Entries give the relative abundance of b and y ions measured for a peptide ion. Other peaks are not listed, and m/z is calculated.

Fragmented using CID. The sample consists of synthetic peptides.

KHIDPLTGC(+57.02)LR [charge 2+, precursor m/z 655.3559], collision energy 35
> 266.161 3.9 <b2>,
> 288.203 6.1 <y2>,
> 296.166 0.5 <b5^2+>,
> 360.197 0.7 <y6^2+>,
> 379.245 5.6 <b3>,
> 403.232 2.4 <b7^2+>,
> 448.234 0.5 <y3>,
> 466.237 1.9 <y8^2+>,
> 494.272 24.3 <b4>,
> 505.255 3.3 <y4>,
> 511.758 1.3 <b9^2+>,
> 568.300 1.2 <b10^2+>,
> 591.308 100.0 <y10^2+>,
> 591.325 100.0 <b5>,
> 606.303 2.4 <y5>,
> 704.409 0.2 <b6>,
> 719.387 2.2 <y6>,
> 816.440 49.7 <y7>,
> 931.467 21.6 <y8>,
> 1022.509 3.1 <b9>,
> 1044.551 17.6 <y9>,
> 1135.593 5.2 <b10>,
> 1181.609 2.6 <y10>

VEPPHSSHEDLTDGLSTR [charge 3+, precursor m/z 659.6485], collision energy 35
> 229.118 4.7 <b2>,
> 267.156 0.1 <y5^2+>,
> 276.167 0.1 <y2>,
> 324.161 0.1 <b6^2+>,
> 326.171 0.3 <b3>,
> 363.199 1.2 <y3>,
> 375.193 0.2 <y7^2+>,
> 423.224 0.2 <b4>,
> 436.206 0.4 <b8^2+>,
> 476.283 0.5 <y4>,
> 489.249 0.1 <y9^2+>,
> 500.728 3.6 <b9^2+>,
> 533.304 4.3 <y5>,
> 553.770 0.9 <y10^2+>,
> 558.241 1.7 <b10^2+>,
> 560.283 0.4 <b5>,
> 614.783 3.5 <b11^2+>,
> 622.299 0.5 <y11^2+>,
> 648.331 8.6 <y6>,
> 665.307 0.2 <b12^2+>,
> 709.331 1.6 <y13^2+>,
> 722.821 3.0 <b13^2+>,
> 734.347 0.1 <b7>,
> 749.379 4.3 <y7>,
> 751.331 1.1 <b14^2+>,
> 777.861 3.4 <y14^2+>,
> 807.873 0.8 <b15^2+>,
> 826.387 6.2 <y15^2+>,
> 851.389 0.5 <b16^2+>,
> 862.463 1.6 <y8>,
> 871.406 0.3 <b8>,
> 874.914 100.0 <y16^2+>,
> 901.913 0.2 <b17^2+>,
> 939.435 0.4 <y17^2+>,
> 977.490 0.9 <y9>,
> 1000.448 0.2 <b9>,
> 1106.532 0.2 <y10>,
> 1330.623 0.1 <y12>

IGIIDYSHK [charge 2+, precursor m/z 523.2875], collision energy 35
> 147.113 0.1 <y1>,
> 171.113 4.1 <b2>,
> 284.172 32.1 <y2>,
> 284.197 32.1 <b3>,
> 325.151 0.3 <y5^2+>,
> 371.204 8.0 <y3>,
> 381.693 5.1 <y6^2+>,
> 397.281 6.4 <b4>,
> 438.235 46.7 <y7^2+>,
> 450.235 1.0 <b8^2+>,
> 466.745 82.4 <y8^2+>,
> 512.308 17.5 <b5>,
> 534.267 29.6 <y4>,
> 649.294 75.2 <y5>,
> 675.371 2.4 <b6>,
> 762.378 100.0 <y6>,
> 762.403 100.0 <b7>,
> 875.462 12.9 <y7>,
> 899.462 10.0 <b8>,
> 932.484 25.7 <y8>

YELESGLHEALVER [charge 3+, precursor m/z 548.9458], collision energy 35
> 175.119 0.2 <y1>,
> 202.119 3.7 <y3^2+>,
> 258.661 0.1 <y4^2+>,
> 293.113 14.3 <b2>,
> 294.179 1.5 <y5^2+>,
> 304.162 0.4 <y2>,
> 358.701 0.1 <y6^2+>,
> 403.230 0.9 <y3>,
> 406.197 1.9 <b3>,
> 427.230 1.2 <y7^2+>,
> 465.222 0.4 <b8^2+>,
> 483.772 0.5 <y8^2+>,
> 512.283 2.9 <y9^2+>,
> 516.314 1.1 <y4>,
> 529.743 0.5 <b9^2+>,
> 535.240 1.1 <b4>,
> 555.799 2.3 <y10^2+>,
> 565.262 0.5 <b10^2+>,
> 587.351 1.5 <y5>,
> 620.320 13.7 <y11^2+>,
> 621.804 0.9 <b11^2+>,
> 622.272 0.9 <b5>,
> 671.338 0.1 <b12^2+>,
> 676.862 100.0 <y12^2+>,
> 679.293 0.3 <b6>,
> 716.394 1.7 <y6>,
> 735.859 0.1 <b13^2+>,
> 741.383 8.6 <y13^2+>,
> 792.377 0.2 <b7>,
> 853.453 0.6 <y7>,
> 929.436 0.1 <b8>,
> 966.537 0.1 <y8>,
> 1110.590 0.2 <y10>,
> 1129.516 0.1 <b10>,
> 1239.633 0.1 <y11>,
> 1242.600 0.1 <b11>

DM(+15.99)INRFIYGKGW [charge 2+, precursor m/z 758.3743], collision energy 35
> 262.119 6.8 <y2>,
> 263.070 3.8 <b2>,
> 362.195 0.1 <y6^2+>,
> 376.154 0.8 <b3>,
> 390.214 9.9 <y3>,
> 397.187 0.3 <b6^2+>,
> 447.235 26.4 <y4>,
> 453.729 0.6 <b7^2+>,
> 490.197 1.0 <b4>,
> 535.260 0.8 <b8^2+>,
> 563.771 2.6 <b9^2+>,
> 570.801 1.9 <y9^2+>,
> 610.298 41.2 <y5>,
> 627.343 9.4 <y10^2+>,
> 627.819 9.4 <b10^2+>,
> 646.298 9.4 <b5>,
> 656.329 58.7 <b11^2+>,
> 700.861 43.6 <y11^2+>,
> 723.382 7.1 <y6>,
> 793.366 11.2 <b6>,
> 870.451 5.5 <y7>,
> 906.450 100.0 <b7>,
> 1026.552 2.7 <y8>,
> 1069.514 89.2 <b8>,
> 1126.535 48.0 <b9>,
> 1140.595 5.7 <y9>,
> 1253.679 2.3 <y10>,
> 1254.630 17.0 <b10>,
> 1311.651 0.5 <b11>

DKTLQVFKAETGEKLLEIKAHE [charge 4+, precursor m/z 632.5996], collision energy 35
> 244.129 5.8 <b2>,
> 280.492 0.4 <y7^3+>,
> 285.119 5.1 <y2>,
> 293.663 0.8 <b5^2+>,
> 299.171 3.4 <y5^2+>,
> 318.187 0.7 <y8^3+>,
> 320.855 1.2 <b8^3+>,
> 343.198 2.3 <b6^2+>,
> 345.177 5.3 <b3>,
> 356.156 5.5 <y3>,
> 363.693 1.1 <y6^2+>,
> 403.899 0.1 <y10^3+>,
> 416.732 1.5 <b7^2+>,
> 420.235 2.8 <y7^2+>,
> 421.231 2.4 <b11^3+>,
> 422.907 2.1 <y11^3+>,
> 440.238 3.0 <b12^3+>,
> 456.589 2.4 <y12^3+>,
> 458.261 6.7 <b4>,
> 476.777 8.3 <y8^2+>,
> 483.252 2.3 <b13^3+>,
> 484.251 9.0 <y4>,
> 499.603 2.5 <y13^3+>,
> 516.298 3.0 <b9^2+>,
> 523.282 7.9 <y14^3+>,
> 540.824 13.3 <y9^2+>,
> 563.645 7.9 <b15^3+>,
> 565.981 10.7 <y15^3+>,
> 580.819 5.6 <b10^2+>,
> 586.320 9.2 <b5>,
> 597.336 21.3 <y5>,
> 644.354 2.7 <b17^3+>,
> 659.854 1.8 <b12^2+>,
> 685.388 13.8 <b6>,
> 690.713 7.2 <y18^3+>,
> 724.375 9.6 <b13^2+>,
> 726.378 24.0 <y6>,
> 728.407 31.5 <y19^3+>,
> 748.901 17.2 <y13^2+>,
> 762.090 100.0 <y20^3+>,
> 784.420 41.2 <y14^2+>,
> 788.422 24.3 <b14^2+>,
> 794.113 13.5 <b21^3+>,
> 804.788 5.0 <y21^3+>,
> 832.456 9.5 <b7>,
> 839.462 19.8 <y7>,
> 844.965 6.1 <b15^2+>,
> 848.467 12.7 <y15^2+>,
> 901.507 2.9 <b16^2+>,
> 922.002 8.4 <y16^2+>,
> 952.546 5.2 <y8>,
> 960.551 2.9 <b8>,
> 966.028 5.7 <b17^2+>,
> 971.536 8.3 <y17^2+>,
> 1022.570 4.0 <b18^2+>,
> 1031.588 0.6 <b9>,
> 1035.565 5.2 <y18^2+>,
> 1080.641 1.7 <y9>,
> 1086.617 0.1 <b19^2+>,
> 1142.631 0.1 <y20^2+>,
> 1160.631 0.3 <b10>,
> 1190.665 0.1 <b21^2+>,
> 1206.678 0.4 <y21^2+>,
> 1209.684 0.2 <y10>,
> 1261.679 0.2 <b11>,
> 1266.705 0.3 <y11>,
> 1447.743 0.3 <b13>,
> 1496.796 0.2 <y13>,
> 1567.833 0.1 <y14>

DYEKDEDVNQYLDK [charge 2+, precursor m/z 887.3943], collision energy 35
> 262.140 4.5 <y2>,
> 279.098 3.9 <b2>,
> 375.224 9.5 <y3>,
> 408.140 6.3 <b3>,
> 440.232 0.3 <y7^2+>,
> 448.169 0.3 <b7^2+>,
> 497.704 0.3 <b8^2+>,
> 497.746 0.3 <y8^2+>,
> 536.235 5.5 <b4>,
> 538.287 20.3 <y4>,
> 554.725 1.4 <b9^2+>,
> 562.267 0.2 <y9^2+>,
> 618.754 3.0 <b10^2+>,
> 651.262 18.1 <b5>,
> 666.346 8.7 <y5>,
> 683.828 59.1 <y11^2+>,
> 700.286 2.9 <b11^2+>,
> 748.349 29.4 <y12^2+>,
> 756.828 0.8 <b12^2+>,
> 780.305 57.8 <b6>,
> 780.389 57.8 <y6>,
> 814.342 1.5 <b13^2+>,
> 829.881 100.0 <y13^2+>,
> 879.457 42.7 <y7>,
> 895.332 19.3 <b7>,
> 994.400 48.7 <b8>,
> 994.484 48.7 <y8>,
> 1108.443 4.6 <b9>,
> 1123.527 36.7 <y9>,
> 1236.501 10.2 <b10>,
> 1238.554 80.1 <y10>,
> 1366.649 13.6 <y11>,
> 1399.565 6.9 <b11>,
> 1495.691 6.2 <y12>,
> 1512.649 10.0 <b12>,
> 1627.676 15.2 <b13>

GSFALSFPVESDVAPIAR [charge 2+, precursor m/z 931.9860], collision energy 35
> 292.129 0.3 <b3>,
> 359.240 0.4 <y3>,
> 363.166 1.8 <b4>,
> 456.293 20.1 <y4>,
> 476.250 3.1 <b5>,
> 527.330 12.1 <y5>,
> 528.788 4.1 <y10^2+>,
> 563.282 6.3 <b6>,
> 577.314 1.4 <y11^2+>,
> 626.398 2.7 <y6>,
> 650.848 2.2 <y12^2+>,
> 694.364 1.7 <y13^2+>,
> 710.351 10.1 <b7>,
> 741.425 4.0 <y7>,
> 786.425 1.5 <y15^2+>,
> 807.404 0.4 <b8>,
> 828.457 7.8 <y8>,
> 859.959 1.4 <y16^2+>,
> 903.475 0.2 <y17^2+>,
> 906.472 1.6 <b9>,
> 957.500 6.1 <y9>,
> 1035.515 1.6 <b10>,
> 1056.568 2.2 <y10>,
> 1122.547 0.9 <b11>,
> 1153.621 100.0 <y11>,
> 1237.573 1.1 <b12>,
> 1300.690 19.4 <y12>,
> 1336.642 3.9 <b13>,
> 1387.722 16.0 <y13>,
> 1407.679 7.4 <b14>,
> 1500.806 1.8 <y14>,
> 1504.732 0.2 <b15>,
> 1571.843 0.2 <y15>,
> 1617.816 1.1 <b16>,
> 1688.853 1.0 <b17>,
> 1718.911 0.1 <y16>

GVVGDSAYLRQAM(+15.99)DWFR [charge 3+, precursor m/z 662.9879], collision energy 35
> 254.637 0.1 <y3^2+>,
> 256.166 3.1 <b3>,
> 312.150 0.3 <y4^2+>,
> 313.187 1.2 <b4>,
> 322.187 0.7 <y2>,
> 421.187 0.5 <y6^2+>,
> 428.214 1.3 <b5>,
> 485.216 1.4 <y7^2+>,
> 508.267 1.4 <y3>,
> 509.769 1.5 <b10^2+>,
> 515.246 2.0 <b6>,
> 563.267 5.6 <y8^2+>,
> 573.799 2.2 <b11^2+>,
> 586.283 2.5 <b7>,
> 609.317 3.4 <b12^2+>,
> 619.809 5.0 <y9^2+>,
> 623.294 1.0 <y4>,
> 682.835 0.9 <b13^2+>,
> 701.340 8.9 <y10^2+>,
> 736.859 10.4 <y11^2+>,
> 740.348 1.5 <b14^2+>,
> 749.346 1.3 <b8>,
> 770.329 4.4 <y5>,
> 780.375 12.3 <y12^2+>,
> 833.388 1.1 <b15^2+>,
> 837.888 19.0 <y13^2+>,
> 841.366 2.1 <y6>,
> 862.430 2.5 <b9>,
> 866.399 90.8 <y14^2+>,
> 906.922 5.7 <b16^2+>,
> 915.933 100.0 <y15^2+>,
> 965.467 0.4 <y16^2+>,
> 969.425 1.6 <y7>,
> 1018.532 0.2 <b10>,
> 1125.526 0.1 <y8>,
> 1217.627 0.4 <b12>,
> 1238.610 0.2 <y9>,
> 1479.690 0.1 <b14>,
> 1559.742 0.1 <y12>

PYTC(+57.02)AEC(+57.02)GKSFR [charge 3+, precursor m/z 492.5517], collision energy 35
> 175.119 0.7 <y1>,
> 205.113 0.2 <y3^2+>,
> 261.123 8.6 <b2>,
> 269.161 0.2 <y4^2+>,
> 297.672 1.0 <y5^2+>,
> 322.187 0.7 <y2>,
> 362.171 3.0 <b3>,
> 377.687 11.2 <y6^2+>,
> 409.219 4.6 <y3>,
> 442.208 1.6 <y7^2+>,
> 477.727 6.8 <y8^2+>,
> 522.202 0.9 <b4>,
> 534.218 0.6 <b9^2+>,
> 537.314 1.2 <y4>,
> 557.742 13.3 <y9^2+>,
> 577.734 0.5 <b10^2+>,
> 593.239 1.1 <b5>,
> 594.336 3.3 <y5>,
> 608.266 100.0 <y10^2+>,
> 651.268 0.4 <b11^2+>,
> 689.798 37.5 <y11^2+>,
> 722.281 2.0 <b6>,
> 754.366 2.2 <y6>,
> 882.312 0.1 <b7>,
> 883.409 1.0 <y7>,
> 939.333 0.2 <b8>,
> 954.446 1.3 <y8>,
> 1114.477 0.1 <y9>

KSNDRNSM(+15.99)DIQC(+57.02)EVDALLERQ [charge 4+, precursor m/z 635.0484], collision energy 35
> 201.107 0.1 <b5^3+>,
> 216.134 0.1 <b2>,
> 223.106 0.1 <b4^2+>,
> 239.121 0.1 <b6^3+>,
> 268.132 0.1 <b7^3+>,
> 273.156 1.9 <y4^2+>,
> 301.156 0.1 <b5^2+>,
> 303.178 4.8 <y2>,
> 317.143 0.1 <b8^3+>,
> 329.698 2.9 <y5^2+>,
> 330.177 2.9 <b3>,
> 355.486 0.5 <b9^3+>,
> 358.178 0.1 <b6^2+>,
> 365.216 1.0 <y6^2+>,
> 393.180 0.1 <b10^3+>,
> 422.730 1.5 <y7^2+>,
> 432.220 25.3 <y3>,
> 445.204 0.2 <b4>,
> 472.264 1.1 <y8^2+>,
> 475.211 0.6 <b8^2+>,
> 489.210 1.8 <b12^3+>,
> 532.224 6.9 <b13^3+>,
> 532.725 6.9 <b9^2+>,
> 545.304 31.5 <y4>,
> 565.247 11.0 <b14^3+>,
> 589.267 3.3 <b10^2+>,
> 601.305 0.5 <b5>,
> 616.801 3.6 <y10^2+>,
> 627.268 2.2 <b16^3+>,
> 653.296 9.0 <b11^2+>,
> 658.388 9.4 <y5>,
> 664.963 26.1 <b17^3+>,
> 680.830 0.5 <y11^2+>,
> 698.330 1.0 <y17^3+>,
> 702.658 24.8 <b18^3+>,
> 715.348 0.4 <b6>,
> 729.425 3.1 <y6>,
> 733.312 3.1 <b12^2+>,
> 736.672 1.0 <y18^3+>,
> 737.372 0.5 <y12^2+>,
> 745.672 7.5 <b19^3+>,
> 774.686 1.1 <y19^3+>,
> 794.885 0.6 <y13^2+>,
> 797.706 100.0 <b20^3+>,
> 797.833 100.0 <b13^2+>,
> 802.380 0.4 <b7>,
> 844.452 8.7 <y7>,
> 847.367 7.3 <b14^2+>,
> 868.403 0.5 <y14^2+>,
> 904.881 8.1 <b15^2+>,
> 940.399 27.0 <b16^2+>,
> 943.521 1.3 <y8>,
> 949.416 0.2 <b8>,
> 996.941 23.7 <b17^2+>,
> 1053.483 0.8 <b18^2+>,
> 1064.443 0.1 <b9>,
> 1072.563 0.1 <y9>,
> 1104.505 0.3 <y18^2+>,
> 1118.004 0.1 <b19^2+>,
> 1161.526 0.1 <y19^2+>,
> 1177.527 0.1 <b10>,
> 1232.594 0.1 <y10>,
> 1473.737 0.1 <y12>

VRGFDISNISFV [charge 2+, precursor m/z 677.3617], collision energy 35
> 256.177 1.8 <b2>,
> 265.155 20.3 <y2>,
> 352.187 17.2 <y3>,
> 388.208 0.5 <b7^2+>,
> 445.230 3.3 <b8^2+>,
> 460.267 2.6 <b4>,
> 465.271 6.0 <y4>,
> 501.772 10.1 <b9^2+>,
> 545.288 15.5 <b10^2+>,
> 575.294 16.8 <b5>,
> 579.314 5.0 <y5>,
> 618.822 93.2 <b11^2+>,
> 627.828 6.7 <y11^2+>,
> 666.346 8.4 <y6>,
> 688.378 28.5 <b6>,
> 775.410 10.8 <b7>,
> 779.430 7.0 <y7>,
> 889.453 17.5 <b8>,
> 894.457 1.7 <y8>,
> 1002.537 100.0 <b9>,
> 1041.525 0.3 <y9>,
> 1089.569 59.5 <b10>,
> 1098.547 3.3 <y10>,
> 1236.637 3.7 <b11>,
> 1254.648 0.5 <y11>